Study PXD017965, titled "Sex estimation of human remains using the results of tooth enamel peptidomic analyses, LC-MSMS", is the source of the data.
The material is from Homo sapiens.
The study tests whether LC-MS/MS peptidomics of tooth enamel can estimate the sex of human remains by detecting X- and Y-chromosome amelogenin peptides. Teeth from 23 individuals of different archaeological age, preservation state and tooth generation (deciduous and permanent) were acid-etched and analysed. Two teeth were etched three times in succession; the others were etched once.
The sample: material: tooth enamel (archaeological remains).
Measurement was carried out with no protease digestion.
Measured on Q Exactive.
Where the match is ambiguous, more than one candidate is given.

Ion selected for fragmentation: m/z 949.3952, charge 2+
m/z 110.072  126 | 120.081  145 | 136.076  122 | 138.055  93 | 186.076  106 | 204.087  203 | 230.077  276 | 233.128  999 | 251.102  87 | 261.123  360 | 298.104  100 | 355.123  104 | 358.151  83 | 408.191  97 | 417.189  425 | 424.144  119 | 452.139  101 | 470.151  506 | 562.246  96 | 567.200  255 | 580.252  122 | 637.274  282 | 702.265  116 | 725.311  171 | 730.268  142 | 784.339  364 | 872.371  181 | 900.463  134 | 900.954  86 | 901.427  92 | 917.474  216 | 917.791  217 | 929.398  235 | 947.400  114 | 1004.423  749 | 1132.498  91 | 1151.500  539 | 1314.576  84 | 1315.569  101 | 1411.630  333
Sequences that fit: {"EEGGNPYFGYFGYHGFG": "almost certain"}
PTMs: none | Chemical formula: C91H108N20O26 | Calculated mass: 1896.7744 Da | Precursor error: +0.8 ppm | Matched intensity: 70% | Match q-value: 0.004 | Protein match: Enamelin (ENAM, Q9NRM1) | Organism: Homo sapiens
Peak assignments:
m/z 110.072  126 imm H | 120.081  145 imm F | 136.076  122 imm Y | 138.055  93 unknown | 186.076  106 unknown | 204.087  203 unknown | 230.077  276 unknown | 233.128  999 int. PY-CO | 251.102  87 unknown | 261.123  360 int. PY | 298.104  100 b(3)-H2O | 355.123  104 b(4)-H2O | 358.151  83 int. GYH | 408.191  97 int. PYF | 417.189  425 y(4) | 424.144  119 unknown | 452.139  101 unknown | 470.151  506 b(5)-NH3 | 562.246  96 unknown | 567.200  255 b(6)-NH3 | 580.252  122 y(5) | 637.274  282 y(6) | 702.265  116 unknown | 725.311  171 unknown | 730.268  142 b(7)-NH3 | 784.339  364 y(7) | 872.371  181 unknown | 900.463  134 unknown | 900.954  86 unknown | 901.427  92 unknown | 917.474  216 unknown | 917.791  217 unknown | 929.398  235 unknown | 947.400  114 y(8) | 1004.423  749 y(9) | 1132.498  91 unknown | 1151.500  539 y(10) | 1314.576  84 y(11) | 1315.569  101 y(11) iso1 | 1411.630  333 y(12)